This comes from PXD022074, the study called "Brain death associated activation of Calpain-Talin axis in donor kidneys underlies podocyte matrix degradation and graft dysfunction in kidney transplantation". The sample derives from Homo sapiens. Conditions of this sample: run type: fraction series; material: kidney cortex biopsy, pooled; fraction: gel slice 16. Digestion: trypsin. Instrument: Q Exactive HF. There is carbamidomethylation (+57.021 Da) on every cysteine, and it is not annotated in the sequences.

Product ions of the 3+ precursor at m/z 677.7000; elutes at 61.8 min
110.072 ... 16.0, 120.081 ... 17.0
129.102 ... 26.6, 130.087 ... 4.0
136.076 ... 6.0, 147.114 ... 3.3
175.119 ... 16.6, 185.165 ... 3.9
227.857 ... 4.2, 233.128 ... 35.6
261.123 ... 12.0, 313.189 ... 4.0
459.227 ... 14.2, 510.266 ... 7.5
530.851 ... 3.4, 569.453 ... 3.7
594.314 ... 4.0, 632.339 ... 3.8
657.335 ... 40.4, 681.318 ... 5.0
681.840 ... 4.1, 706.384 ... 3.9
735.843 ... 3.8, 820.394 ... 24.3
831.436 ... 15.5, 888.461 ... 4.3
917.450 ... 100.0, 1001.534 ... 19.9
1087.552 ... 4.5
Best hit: LDFKQGAAIGIPYFTAYR (90%)
Modified residues: none
Chemical formula: C97H143N23O25
Mass error: +7.7 ppm
Explained intensity: 78%
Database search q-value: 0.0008
Protein match: Quinone oxidoreductase (CRYZ, Q08257)
Residues: 121-138
Precursor neutral mass: 2030.078 Da
Residues whose order the peaks leave open: L1-Q5, G6-A8, T15-Y17
Identified fragments: imm. F = 120.08, imm. Y = 136.08, y1 = 175.12, int PY-CO = 233.13, int PY = 261.12, int GAAI = 313.19, y7(2+) = 459.23, y4 = 510.27, b5 = 632.34, y5 = 657.34, y6 = 820.39, b8 = 831.44, y7 = 917.45, b10 = 1001.53, y9 = 1087.55